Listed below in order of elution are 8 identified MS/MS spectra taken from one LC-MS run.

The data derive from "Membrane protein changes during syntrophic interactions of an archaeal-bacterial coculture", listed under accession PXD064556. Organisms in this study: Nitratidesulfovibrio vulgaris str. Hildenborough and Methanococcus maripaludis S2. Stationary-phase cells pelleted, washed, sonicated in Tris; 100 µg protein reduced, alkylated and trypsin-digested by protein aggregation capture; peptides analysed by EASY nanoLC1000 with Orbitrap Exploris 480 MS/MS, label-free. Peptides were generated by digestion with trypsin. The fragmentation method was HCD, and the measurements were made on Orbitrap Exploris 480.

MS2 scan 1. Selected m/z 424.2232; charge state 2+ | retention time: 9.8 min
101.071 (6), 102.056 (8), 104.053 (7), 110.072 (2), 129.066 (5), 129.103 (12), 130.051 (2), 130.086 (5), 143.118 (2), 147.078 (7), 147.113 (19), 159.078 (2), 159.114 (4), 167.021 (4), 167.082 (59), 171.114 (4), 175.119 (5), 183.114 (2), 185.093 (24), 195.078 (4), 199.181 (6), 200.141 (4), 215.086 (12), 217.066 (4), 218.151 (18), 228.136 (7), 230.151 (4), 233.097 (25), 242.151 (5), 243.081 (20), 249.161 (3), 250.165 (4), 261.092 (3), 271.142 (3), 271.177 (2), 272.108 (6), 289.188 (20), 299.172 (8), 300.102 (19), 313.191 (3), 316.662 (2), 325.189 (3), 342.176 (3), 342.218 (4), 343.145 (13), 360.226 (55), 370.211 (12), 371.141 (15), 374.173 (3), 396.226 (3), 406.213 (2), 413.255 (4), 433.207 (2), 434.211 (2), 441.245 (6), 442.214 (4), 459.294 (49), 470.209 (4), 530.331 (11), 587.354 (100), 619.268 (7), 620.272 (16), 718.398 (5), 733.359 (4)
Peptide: EMGAVAAAK
Posterior probability: 99%
Modifications: none; Chemical formula: C35H62N10O12S; Cleavages seen: 8 of 8; Observed mass: 846.432 Da
Ions assigned: internal GA-CO 101.07 | a1+ 102.06 | immonium M 104.05 | internal GA 129.07 | y1-H2O+ 129.10 | y1-NH3+ 130.09 | internal AV-CO 143.12 | y1+ 147.11 | internal AV 171.11 | y2-H2O+ 200.14 | y2+ 218.15 | internal GAV 228.14 | y5++ 230.15 | a2+ 233.10 | internal AVA 242.15 | b2-H2O+ 243.08 | b2+ 261.09 | y3-H2O+ 271.18 | y3+ 289.19 | internal GAVA 299.17 | b3-H2O+ 300.10 | internal AVAA 313.19 | y4-H2O+ 342.22 | y4+ 360.23 | b4-H2O+ 371.14 | y5+ 459.29 | b5-H2O+ 470.21 | y6+ 530.33 | y7+ 587.35 | y8+ 718.40

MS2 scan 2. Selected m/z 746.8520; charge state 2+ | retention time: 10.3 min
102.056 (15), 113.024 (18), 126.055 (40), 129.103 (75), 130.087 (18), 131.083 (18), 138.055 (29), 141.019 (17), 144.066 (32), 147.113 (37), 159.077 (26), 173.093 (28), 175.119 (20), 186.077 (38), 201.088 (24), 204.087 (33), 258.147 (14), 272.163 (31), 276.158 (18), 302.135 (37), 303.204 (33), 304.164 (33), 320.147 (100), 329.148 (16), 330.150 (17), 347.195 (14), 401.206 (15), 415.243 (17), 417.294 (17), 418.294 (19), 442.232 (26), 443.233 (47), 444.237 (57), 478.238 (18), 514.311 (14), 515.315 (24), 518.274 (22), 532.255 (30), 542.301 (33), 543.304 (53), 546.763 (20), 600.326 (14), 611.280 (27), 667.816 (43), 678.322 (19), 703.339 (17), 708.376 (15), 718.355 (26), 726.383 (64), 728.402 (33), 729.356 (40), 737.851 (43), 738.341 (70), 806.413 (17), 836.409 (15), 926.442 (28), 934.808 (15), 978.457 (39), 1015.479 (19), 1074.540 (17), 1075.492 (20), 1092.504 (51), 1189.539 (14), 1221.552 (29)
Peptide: SALENGDKAEMAEK
Posterior probability: 99%
Modifications: none; Chemical formula: C60H101N17O25S; Cleavages seen: 11 of 13; Observed mass: 1491.689 Da
Ions assigned: immonium E 102.06 | y1-H2O+ 129.10 | y1-NH3+ 130.09 | a2+ 131.08 | y1+ 147.11 | b2+ 159.08 | y2-H2O+ 258.15 | b3+ 272.16 | y2+ 276.16 | y3+ 347.20 | b4+ 401.21 | y4+ 478.24 | y10++ 546.76 | y11++ 611.28 | y12++ 667.82 | y6+ 678.32 | y13++ 703.34 | prec-H2O++ 737.85 | prec-NH3++ 738.34 | y7+ 806.41 | y9+ 978.46 | b10+ 1015.48 | y10-NH3+ 1075.49 | y10+ 1092.50 | y11+ 1221.55

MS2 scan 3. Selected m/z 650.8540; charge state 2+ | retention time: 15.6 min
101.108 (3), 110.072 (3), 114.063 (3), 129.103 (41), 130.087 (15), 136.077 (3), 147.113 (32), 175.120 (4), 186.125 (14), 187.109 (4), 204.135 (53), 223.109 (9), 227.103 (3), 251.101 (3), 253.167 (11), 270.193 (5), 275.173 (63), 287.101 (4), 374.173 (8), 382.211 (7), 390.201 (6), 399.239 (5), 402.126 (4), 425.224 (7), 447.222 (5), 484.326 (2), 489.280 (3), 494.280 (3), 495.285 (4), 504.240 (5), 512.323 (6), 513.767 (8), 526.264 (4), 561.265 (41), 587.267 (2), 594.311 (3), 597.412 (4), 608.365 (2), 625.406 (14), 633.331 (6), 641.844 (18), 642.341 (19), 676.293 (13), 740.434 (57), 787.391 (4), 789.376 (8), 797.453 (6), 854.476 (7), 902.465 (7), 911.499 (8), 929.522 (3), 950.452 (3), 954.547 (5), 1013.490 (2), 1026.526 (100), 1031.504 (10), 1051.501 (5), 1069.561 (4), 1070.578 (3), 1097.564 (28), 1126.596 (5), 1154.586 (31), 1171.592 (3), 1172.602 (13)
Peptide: LRELLDGGGDAGK
Posterior probability: 99%
Modifications: none; Chemical formula: C54H93N17O20; Cleavages seen: 12 of 12; Observed mass: 1299.693 Da
Ions assigned: immonium K 101.11 | y1-H2O+ 129.10 | y1-NH3+ 130.09 | y1+ 147.11 | y2-H2O+ 186.13 | y2-NH3+ 187.11 | y2+ 204.14 | b2-NH3+ 253.17 | b2+ 270.19 | y3+ 275.17 | internal DGGG 287.10 | b3-NH3+ 382.21 | y4+ 390.20 | b3+ 399.24 | y5+ 447.22 | a4+ 484.33 | y6+ 504.24 | b4+ 512.32 | b10++ 513.77 | y7+ 561.27 | y12++ 594.31 | a5+ 597.41 | b5+ 625.41 | prec-H2O++ 641.84 | prec-NH3++ 642.34 | y8+ 676.29 | b6+ 740.43 | y9+ 789.38 | b7+ 797.45 | b8+ 854.48 | y10+ 902.47 | b9+ 911.50 | y11-H2O+ 1013.49 | b10+ 1026.53 | y11+ 1031.50 | a11+ 1069.56 | b11+ 1097.56 | a12+ 1126.60 | b12+ 1154.59

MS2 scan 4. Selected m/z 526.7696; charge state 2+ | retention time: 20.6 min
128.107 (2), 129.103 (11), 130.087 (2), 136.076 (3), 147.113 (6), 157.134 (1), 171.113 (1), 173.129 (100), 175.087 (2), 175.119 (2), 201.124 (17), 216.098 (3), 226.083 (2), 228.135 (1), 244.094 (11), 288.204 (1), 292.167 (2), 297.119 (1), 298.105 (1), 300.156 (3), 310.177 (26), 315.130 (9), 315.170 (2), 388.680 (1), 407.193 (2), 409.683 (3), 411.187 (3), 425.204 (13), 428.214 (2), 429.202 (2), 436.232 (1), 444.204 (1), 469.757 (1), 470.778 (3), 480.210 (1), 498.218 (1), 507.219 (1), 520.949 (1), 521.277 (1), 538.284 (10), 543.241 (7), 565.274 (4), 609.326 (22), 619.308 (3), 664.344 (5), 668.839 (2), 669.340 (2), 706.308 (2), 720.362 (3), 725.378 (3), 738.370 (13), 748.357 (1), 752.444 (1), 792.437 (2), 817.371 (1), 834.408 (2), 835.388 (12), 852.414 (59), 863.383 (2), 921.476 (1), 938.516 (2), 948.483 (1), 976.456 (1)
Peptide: SLNEALDYK
Posterior probability: 99%
Modifications: none; Chemical formula: C46H73N11O17; Cleavages seen: 7 of 8; Observed mass: 1051.525 Da
Ions assigned: y1-H2O+ 129.10 | y1-NH3+ 130.09 | immonium Y 136.08 | y1+ 147.11 | a2+ 173.13 | b2+ 201.12 | internal NE-CO 216.10 | internal NE-H2O 226.08 | internal LN 228.14 | internal NE 244.09 | y2-H2O+ 292.17 | internal NEA-H2O 297.12 | internal ALD 300.16 | y2+ 310.18 | internal NEA 315.13 | b3+ 315.17 | y3-H2O+ 407.19 | y3+ 425.20 | internal LNEA 428.21 | internal EALD 429.20 | b5-NH3+ 498.22 | y4+ 538.28 | y5+ 609.33 | y6-H2O+ 720.36 | y6+ 738.37 | y7-H2O+ 834.41 | y7-NH3+ 835.39 | y7+ 852.41

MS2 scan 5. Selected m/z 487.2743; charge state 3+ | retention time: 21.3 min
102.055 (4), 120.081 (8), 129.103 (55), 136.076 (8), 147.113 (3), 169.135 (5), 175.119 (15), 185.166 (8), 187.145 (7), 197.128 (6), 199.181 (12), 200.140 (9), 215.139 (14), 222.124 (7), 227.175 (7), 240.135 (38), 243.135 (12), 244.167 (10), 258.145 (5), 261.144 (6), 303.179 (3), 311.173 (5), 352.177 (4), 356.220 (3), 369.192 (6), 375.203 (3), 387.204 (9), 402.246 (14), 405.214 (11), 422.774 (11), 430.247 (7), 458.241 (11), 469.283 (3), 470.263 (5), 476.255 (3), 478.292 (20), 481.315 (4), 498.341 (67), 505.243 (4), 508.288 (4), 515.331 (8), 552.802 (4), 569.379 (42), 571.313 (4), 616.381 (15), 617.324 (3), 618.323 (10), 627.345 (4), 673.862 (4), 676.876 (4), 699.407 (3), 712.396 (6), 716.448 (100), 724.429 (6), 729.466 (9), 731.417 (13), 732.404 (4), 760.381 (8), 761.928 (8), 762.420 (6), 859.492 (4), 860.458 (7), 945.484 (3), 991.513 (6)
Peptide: LLEIYEKTPEPK
Posterior probability: 90%
Modifications: none; Chemical formula: C68H110N14O21; Cleavages seen: 9 of 11; Observed mass: 1458.801 Da
Ions assigned: immonium E 102.06 | y1-H2O+ 129.10 | immonium Y 136.08 | y1+ 147.11 | a2+ 199.18 | b2+ 227.18 | y2+ 244.17 | b3+ 356.22 | y4+ 470.26 | y9++ 552.80 | y5+ 571.31 | y10++ 617.32 | y11++ 673.86 | y6+ 699.41 | y8+ 991.51
Probable second peptide in the scan: EKFAPLLR, charge 2, m/z 487.30; its peaks: y1+ 175.12 | b2+ 258.15 | b3+ 405.21 | b4+ 476.26 | y4+ 498.34 | y5+ 569.38 | y6+ 716.45

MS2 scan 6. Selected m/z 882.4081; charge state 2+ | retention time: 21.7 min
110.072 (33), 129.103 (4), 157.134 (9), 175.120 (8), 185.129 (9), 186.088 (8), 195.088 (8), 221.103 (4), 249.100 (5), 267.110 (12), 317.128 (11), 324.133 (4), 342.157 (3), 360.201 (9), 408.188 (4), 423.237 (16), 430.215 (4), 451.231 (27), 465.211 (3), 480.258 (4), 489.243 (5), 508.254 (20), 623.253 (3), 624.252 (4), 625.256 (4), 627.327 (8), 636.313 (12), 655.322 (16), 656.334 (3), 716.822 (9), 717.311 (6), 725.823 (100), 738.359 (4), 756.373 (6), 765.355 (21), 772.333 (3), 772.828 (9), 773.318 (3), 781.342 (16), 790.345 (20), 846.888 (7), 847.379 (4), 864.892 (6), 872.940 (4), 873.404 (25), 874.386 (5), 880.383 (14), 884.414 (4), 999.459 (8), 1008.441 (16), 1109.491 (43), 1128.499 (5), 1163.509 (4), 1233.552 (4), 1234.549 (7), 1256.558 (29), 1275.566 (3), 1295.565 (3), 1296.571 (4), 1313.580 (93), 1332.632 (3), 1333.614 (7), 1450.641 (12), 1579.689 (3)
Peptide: ALEHGFTQDEFENAR
Posterior probability: 99%
Modifications: none; Chemical formula: C76H110N22O27; Cleavages seen: 13 of 14; Observed mass: 1762.802 Da
Ions assigned: immonium H 110.07 | a2+ 157.13 | y1+ 175.12 | b2+ 185.13 | internal NA 186.09 | internal HG 195.09 | internal EH-H2O 249.10 | internal EH 267.11 | internal EHG 324.13 | internal HGF 342.16 | y3+ 360.20 | a4+ 423.24 | b4+ 451.23 | a5+ 480.26 | y4+ 489.24 | b5+ 508.25 | a6+ 627.33 | y5+ 636.31 | b6+ 655.32 | y12-H2O++ 716.82 | y12-NH3++ 717.31 | y12++ 725.82 | b7-H2O+ 738.36 | b7+ 756.37 | y6+ 765.36 | y13-H2O++ 781.34 | y13++ 790.35 | y14++ 846.89 | prec-H2O++ 873.40 | y7+ 880.38 | b9+ 999.46 | y8+ 1008.44 | y9+ 1109.49 | b10+ 1128.50 | y10+ 1256.56 | b11+ 1275.57 | y11-H2O+ 1295.57 | y11-H2O+ 13C 1296.57 | y11+ 1313.58 | y12+ 1450.64 | y13+ 1579.69

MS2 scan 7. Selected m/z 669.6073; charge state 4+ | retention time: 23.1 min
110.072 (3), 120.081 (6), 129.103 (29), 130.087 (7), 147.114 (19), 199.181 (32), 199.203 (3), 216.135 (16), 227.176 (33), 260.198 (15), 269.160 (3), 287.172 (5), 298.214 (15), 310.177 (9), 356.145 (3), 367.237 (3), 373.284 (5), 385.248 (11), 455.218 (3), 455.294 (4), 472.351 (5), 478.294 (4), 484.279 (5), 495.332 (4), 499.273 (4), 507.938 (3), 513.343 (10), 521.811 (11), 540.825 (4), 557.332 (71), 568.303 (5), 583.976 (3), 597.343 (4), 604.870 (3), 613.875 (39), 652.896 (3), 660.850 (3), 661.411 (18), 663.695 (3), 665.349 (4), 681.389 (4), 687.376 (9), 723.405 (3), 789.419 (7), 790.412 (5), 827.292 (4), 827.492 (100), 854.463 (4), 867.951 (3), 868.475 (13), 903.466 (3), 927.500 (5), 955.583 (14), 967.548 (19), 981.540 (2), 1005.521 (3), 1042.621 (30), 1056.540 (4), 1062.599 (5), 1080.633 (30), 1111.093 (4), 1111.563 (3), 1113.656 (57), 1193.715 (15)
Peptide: KGVAVTSANIHGTHFVEGFGIKDYK
Posterior probability: 90%
Modifications: none; Chemical formula: C122H187N33O35; Cleavages seen: 10 of 24; Observed mass: 2674.400 Da
Ions assigned: immonium H 110.07 | immonium F 120.08 | y1-H2O+ 129.10 | y1-NH3+ 130.09 | y1+ 147.11 | y2+ 310.18 | b5+ 455.29 | prec-NH3++++ 665.35 | b14++ 687.38 | y6+ 723.41 | b23+++ 789.42 | y14-H2O++ 790.41 | y15++ 867.95 | b18++ 903.47 | y8+ 927.50 | b20++ 1005.52 | y9+ 1056.54
Probable second peptide in the scan: LLASKPEEVLLK, charge 2, m/z 670.42; its peaks: b2+ 227.18 | y2+ 260.20 | b3+ 298.21 | y3+ 373.28 | b4+ 385.25 | y4+ 472.35 | b5+ 513.34 | y7+ 827.49 | y8+ 955.58 | b9+ 967.55 | y9+ 1042.62 | b10+ 1080.63 | y10+ 1113.66 | b11+ 1193.72

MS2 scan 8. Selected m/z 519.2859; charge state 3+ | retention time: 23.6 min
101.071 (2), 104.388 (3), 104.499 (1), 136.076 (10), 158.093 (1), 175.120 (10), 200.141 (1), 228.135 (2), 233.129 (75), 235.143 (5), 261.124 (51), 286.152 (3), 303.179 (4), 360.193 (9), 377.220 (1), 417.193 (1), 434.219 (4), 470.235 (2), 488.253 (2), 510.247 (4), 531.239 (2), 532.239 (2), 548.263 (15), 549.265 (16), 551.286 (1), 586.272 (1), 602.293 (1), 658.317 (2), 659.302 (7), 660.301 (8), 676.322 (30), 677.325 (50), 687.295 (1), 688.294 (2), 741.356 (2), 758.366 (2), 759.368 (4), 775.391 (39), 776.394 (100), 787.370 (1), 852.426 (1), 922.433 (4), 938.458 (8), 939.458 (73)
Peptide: NILNHIEEHAPLR
Posterior probability: 90%
Modifications: none; Chemical formula: C68H110N22O20; Cleavages seen: 3 of 12; Observed mass: 1554.836 Da
Ions assigned: y1-NH3+ 158.09 | y1+ 175.12 | a2+ 200.14 | b2+ 228.14 | y9++ 551.29